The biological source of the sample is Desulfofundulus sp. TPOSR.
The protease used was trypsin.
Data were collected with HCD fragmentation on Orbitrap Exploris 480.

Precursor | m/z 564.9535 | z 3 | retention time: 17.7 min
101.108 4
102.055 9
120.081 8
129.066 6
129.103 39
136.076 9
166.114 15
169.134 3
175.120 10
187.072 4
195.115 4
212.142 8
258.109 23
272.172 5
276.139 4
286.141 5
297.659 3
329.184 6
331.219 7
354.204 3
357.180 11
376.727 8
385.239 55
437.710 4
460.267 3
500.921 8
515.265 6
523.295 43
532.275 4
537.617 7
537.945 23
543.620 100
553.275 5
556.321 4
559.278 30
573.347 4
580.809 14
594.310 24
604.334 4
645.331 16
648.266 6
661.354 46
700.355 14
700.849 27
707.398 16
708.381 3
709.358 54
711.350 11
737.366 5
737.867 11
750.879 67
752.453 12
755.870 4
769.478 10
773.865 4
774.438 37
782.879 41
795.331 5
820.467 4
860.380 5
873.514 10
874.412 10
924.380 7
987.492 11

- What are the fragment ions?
  175.12 = y1 +R | 331.22 = y2 +R | 166.11 = y2++ | 460.27 = y3 +E | 573.35 = y4 +L | 769.48 = y6 +PV | 385.24 = y6++ | 523.30 = y8++ +FE | 580.81 = y9++ +D | 645.33 = y10++ +E | 709.36 = y11++ +Q | 782.88 = y12++ +M[Oxidation] | 276.14 = b2 +KM[Oxidation] | 648.27 = b5 +QED | 795.33 = b6 +F | 924.38 = b7 +E | 556.32 = y4-NH3 | 752.45 = y6-NH3 | 376.73 = y6-NH3++ | 700.36 = y11-H2O++ | 700.85 = y11-NH3++ | 750.88 = y12-CH4SO++ | 773.87 = y12-H2O++ | 212.14 = b2-CH4SO | 860.38 = b7-CH4SO | 101.11 = a1 | 543.62 = precursor-CH4SO+++ | 559.28 = precursor-NH3+++ | 258.11 = int(QE) | 102.06 = E immonium | 120.08 = F immonium

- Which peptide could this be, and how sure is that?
  KM[Oxidation]QEDFEPVLERR, probability 99%

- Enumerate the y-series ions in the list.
  y1, y2, y3, y4, y6, y8, y9, y10, y11 and y12.

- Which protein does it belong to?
  CO-methylating acetyl-CoA synthase (cdhC, A0A6N7IV95, Desulfofundulus thermobenzoicus), residues 392 to 404 (other genes whose proteins hold it: 2).